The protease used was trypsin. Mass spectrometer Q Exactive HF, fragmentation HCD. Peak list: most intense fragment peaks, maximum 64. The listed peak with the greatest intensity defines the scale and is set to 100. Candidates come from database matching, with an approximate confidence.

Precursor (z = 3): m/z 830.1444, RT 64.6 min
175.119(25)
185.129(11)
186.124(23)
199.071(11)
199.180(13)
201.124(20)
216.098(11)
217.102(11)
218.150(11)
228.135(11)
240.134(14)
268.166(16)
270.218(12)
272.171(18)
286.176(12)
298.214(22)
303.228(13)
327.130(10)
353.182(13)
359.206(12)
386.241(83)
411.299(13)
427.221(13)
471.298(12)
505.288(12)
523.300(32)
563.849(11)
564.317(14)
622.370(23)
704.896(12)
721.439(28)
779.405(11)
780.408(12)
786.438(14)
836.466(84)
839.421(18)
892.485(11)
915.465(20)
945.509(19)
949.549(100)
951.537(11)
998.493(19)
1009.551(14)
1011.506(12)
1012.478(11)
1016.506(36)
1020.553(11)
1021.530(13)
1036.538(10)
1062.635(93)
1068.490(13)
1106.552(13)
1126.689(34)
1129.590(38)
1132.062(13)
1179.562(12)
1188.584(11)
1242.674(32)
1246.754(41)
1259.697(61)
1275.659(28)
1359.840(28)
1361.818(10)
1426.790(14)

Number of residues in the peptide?
The peptide is 24 residues long.

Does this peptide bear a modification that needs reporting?
Yes, it bears propionylation on K14.

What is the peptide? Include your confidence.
{"GKATISNDGATILK(+56.03)LLDVVHPAAK": "strong"}

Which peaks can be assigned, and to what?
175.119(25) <?>
185.129(11) <?>
186.124(23) <b2>
199.071(11) <?>
199.180(13) <?>
201.124(20) <y2-NH3>
216.098(11) <?>
217.102(11) <?>
218.150(11) <y2>
228.135(11) <?>
240.134(14) <b3-NH3>
268.166(16) <int ATI-H2O>
270.218(12) <int LK(+56.03)-CO>
272.171(18) <?>
286.176(12) <int ATI>
298.214(22) <int LK(+56.03)>
303.228(13) <?>
327.130(10) <?>
353.182(13) <?>
359.206(12) <?>
386.241(83) <y4>
411.299(13) <int ILK(+56.03)>
427.221(13) <?>
471.298(12) <b5>
505.288(12) <?>
523.300(32) <y5>
563.849(11) <?>
564.317(14) <?>
622.370(23) <y6>
704.896(12) <b14-H2O 2+>
721.439(28) <y7>
779.405(11) <?>
780.408(12) <?>
786.438(14) <?>
836.466(84) <y8>
839.421(18) <?>
892.485(11) <?>
915.465(20) <b10>
945.509(19) <?>
949.549(100) <y9>
951.537(11) <?>
998.493(19) <b11-H2O>
1009.551(14) <?>
1011.506(12) <?>
1012.478(11) <?>
1016.506(36) <b11>
1020.553(11) <?>
1021.530(13) <?>
1036.538(10) <?>
1062.635(93) <y10>
1068.490(13) <?>
1106.552(13) <?>
1126.689(34) <?>
1129.590(38) <b12>
1132.062(13) <?>
1179.562(12) <?>
1188.584(11) <?>
1242.674(32) <b13>
1246.754(41) <y11>
1259.697(61) <?>
1275.659(28) <?>
1359.840(28) <y12>
1361.818(10) <?>
1426.790(14) <b14>

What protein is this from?
T-complex protein 1 subunit eta (CCT7, Q99832), residues 54 to 77.

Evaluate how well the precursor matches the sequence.
The m/z calculates to 830.1426, so the error is +2.1 ppm.

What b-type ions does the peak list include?
b2, b5, b10, b11, b12, b13 and b14.